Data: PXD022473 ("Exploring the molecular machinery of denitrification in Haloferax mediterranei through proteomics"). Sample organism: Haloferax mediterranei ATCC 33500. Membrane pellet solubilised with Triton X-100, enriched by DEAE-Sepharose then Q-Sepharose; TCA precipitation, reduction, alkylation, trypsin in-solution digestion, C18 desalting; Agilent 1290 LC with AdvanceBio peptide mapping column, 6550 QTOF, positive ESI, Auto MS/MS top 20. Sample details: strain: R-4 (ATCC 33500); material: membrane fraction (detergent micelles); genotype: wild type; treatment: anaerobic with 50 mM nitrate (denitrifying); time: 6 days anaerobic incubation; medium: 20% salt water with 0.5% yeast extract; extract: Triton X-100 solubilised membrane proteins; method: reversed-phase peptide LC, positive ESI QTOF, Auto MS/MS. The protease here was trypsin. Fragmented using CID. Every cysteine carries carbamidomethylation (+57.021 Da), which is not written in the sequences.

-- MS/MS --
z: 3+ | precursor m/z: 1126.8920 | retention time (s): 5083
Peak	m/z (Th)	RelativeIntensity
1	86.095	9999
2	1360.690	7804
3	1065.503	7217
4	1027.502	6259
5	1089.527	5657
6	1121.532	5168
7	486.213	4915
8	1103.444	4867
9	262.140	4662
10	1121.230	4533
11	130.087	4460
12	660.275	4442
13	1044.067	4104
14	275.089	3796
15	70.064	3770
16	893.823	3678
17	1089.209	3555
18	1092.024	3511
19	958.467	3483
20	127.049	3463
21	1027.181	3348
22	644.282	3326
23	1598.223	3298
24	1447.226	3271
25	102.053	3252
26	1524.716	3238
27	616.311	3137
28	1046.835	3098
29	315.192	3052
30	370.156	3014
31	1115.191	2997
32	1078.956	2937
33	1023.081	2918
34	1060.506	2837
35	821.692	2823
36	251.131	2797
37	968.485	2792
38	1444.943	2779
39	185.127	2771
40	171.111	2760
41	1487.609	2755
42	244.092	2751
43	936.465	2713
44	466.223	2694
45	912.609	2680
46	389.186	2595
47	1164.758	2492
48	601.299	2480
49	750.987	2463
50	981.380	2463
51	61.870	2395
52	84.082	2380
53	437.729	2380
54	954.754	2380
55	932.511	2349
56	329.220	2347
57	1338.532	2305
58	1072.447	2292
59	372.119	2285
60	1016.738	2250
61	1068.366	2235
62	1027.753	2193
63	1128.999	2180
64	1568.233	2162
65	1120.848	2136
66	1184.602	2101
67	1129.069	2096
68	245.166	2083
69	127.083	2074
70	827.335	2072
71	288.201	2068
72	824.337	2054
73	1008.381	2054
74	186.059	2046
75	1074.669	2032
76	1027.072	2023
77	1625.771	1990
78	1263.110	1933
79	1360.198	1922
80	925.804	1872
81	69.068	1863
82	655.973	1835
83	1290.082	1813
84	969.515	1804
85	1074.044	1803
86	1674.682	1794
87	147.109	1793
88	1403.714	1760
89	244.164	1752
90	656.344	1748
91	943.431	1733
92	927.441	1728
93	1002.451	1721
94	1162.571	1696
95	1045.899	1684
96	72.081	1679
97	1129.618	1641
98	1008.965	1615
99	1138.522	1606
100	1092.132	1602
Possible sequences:
- IAN(+0.98)GESSPVTVKPYELEQFGDLERDEIVDK [60%]
- another sequence or form [40%]
Precursor neutral mass: 3377.654 Da
What each peak is: 147.109 y1; 262.140 y2; 437.729 y7++; 616.311 y10++; 1360.198 y23++; 1403.714 y24++; 1447.226 y25++; 185.127 b2; 486.213 b5; 660.275 b7; 1184.602 b12; 130.087 y1-NH3; 1089.527 y18-NH3++; 1065.503 b20-H2O++; 1121.230 prec-NH3+++; 244.092 internal AN(+0.98)G; 70.064 imm P; 72.081 imm V; 86.095 imm L/I; 102.053 imm E